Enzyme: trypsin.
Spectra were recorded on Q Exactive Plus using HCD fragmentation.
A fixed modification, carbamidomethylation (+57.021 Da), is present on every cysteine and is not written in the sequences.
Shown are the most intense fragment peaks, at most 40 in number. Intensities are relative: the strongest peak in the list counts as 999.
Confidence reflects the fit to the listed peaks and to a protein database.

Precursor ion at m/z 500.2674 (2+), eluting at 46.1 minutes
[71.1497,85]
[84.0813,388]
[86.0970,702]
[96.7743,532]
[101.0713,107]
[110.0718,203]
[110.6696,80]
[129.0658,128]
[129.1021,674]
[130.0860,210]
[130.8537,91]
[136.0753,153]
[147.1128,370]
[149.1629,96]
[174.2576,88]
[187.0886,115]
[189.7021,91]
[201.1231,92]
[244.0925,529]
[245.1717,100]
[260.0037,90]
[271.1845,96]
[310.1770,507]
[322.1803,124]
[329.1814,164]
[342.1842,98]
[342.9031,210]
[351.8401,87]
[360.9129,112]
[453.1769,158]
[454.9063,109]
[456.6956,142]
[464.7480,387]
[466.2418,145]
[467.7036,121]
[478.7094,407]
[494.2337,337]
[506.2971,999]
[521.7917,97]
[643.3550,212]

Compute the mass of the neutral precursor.
Using (m/z − 1.00728) × 2, the mass is 998.520 Da.

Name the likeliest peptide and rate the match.
AGDIHPVYK
Confidence: near certain, 99%

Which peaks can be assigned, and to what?
  84.0813 K-NH3 immonium
  86.0970 L/I immonium
  101.0713 a2+
  110.0718 H immonium
  129.0658 b2+
  129.1021 y1-H2O+
  130.0860 y1-NH3+
  136.0753 Y immonium
  147.1128 y1+
  244.0925 b3+
  310.1770 y2+
  322.1803 y5++
  464.7480 y8++
  466.2418 a5+
  494.2337 b5+
  506.2971 y4+
  643.3550 y5+

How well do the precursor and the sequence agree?
The calculated m/z comes out at 500.2665, for an error of +1.7 ppm.